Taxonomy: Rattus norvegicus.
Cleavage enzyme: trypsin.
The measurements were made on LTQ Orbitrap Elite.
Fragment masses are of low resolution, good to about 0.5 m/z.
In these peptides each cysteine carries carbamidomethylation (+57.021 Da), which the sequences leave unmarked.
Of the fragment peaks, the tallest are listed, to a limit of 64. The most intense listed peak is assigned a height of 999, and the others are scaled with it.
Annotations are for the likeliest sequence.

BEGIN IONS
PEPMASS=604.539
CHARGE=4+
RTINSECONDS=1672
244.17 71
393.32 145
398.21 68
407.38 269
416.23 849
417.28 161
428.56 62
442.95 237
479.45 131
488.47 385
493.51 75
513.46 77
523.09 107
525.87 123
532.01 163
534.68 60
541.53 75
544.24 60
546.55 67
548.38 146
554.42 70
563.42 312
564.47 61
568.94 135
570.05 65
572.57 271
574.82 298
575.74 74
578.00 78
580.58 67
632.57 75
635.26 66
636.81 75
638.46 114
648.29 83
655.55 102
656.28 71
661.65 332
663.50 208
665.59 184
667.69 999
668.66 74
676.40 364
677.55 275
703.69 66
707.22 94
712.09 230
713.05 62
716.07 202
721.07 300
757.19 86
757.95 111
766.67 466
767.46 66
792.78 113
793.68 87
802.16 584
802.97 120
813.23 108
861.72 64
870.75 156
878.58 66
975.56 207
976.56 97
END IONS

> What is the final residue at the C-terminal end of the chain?
Lysine, written K.

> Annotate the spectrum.
244.17: y2 +PK, 548.38: y5 +CGS, 663.50: y6 +D, 878.58: y8 +SK, 975.56: y9 +P, 488.47: y9 2+, 532.01: y10 2+ +S, 636.81: y12 2+ +PL, 665.59: y13 2+ +G, 716.07: y14 2+ +T, 766.67: y15 2+ +T, 802.16: y16 2+ +A, 870.75: y17 2+ +H, 667.69: y19 3+ +PY, 416.23: b4, 676.40: b6 +PY, 407.38: b7 2+ +H, 442.95: b8 2+ +A, 493.51: b9 2+ +T, 572.57: b11 2+ +TG, 721.07: b14 2+ +PLS, 813.23: b16 2+ +PS, 563.42: b11-H2O 2+, 712.09: b14-H2O 2+, 417.28: b4 13C, 976.56: y9 13C

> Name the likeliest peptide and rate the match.
GRSDPYHATTGPLSPSKDCGSPK - 99%

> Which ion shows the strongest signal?
The signal at m/z 667.69 is annotated y19 3+: the last 19 residues (PYHATTGPLSPSKDCGSPK), charge 3+.

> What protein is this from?
Gap junction alpha-1 protein (Gja1, P08050), residues 242 to 264.

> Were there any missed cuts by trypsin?
2 missed, following R2 and K17.

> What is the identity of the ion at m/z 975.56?
m/z 975.56 is y9: the last 9 residues (PSKDCGSPK), charge 1+.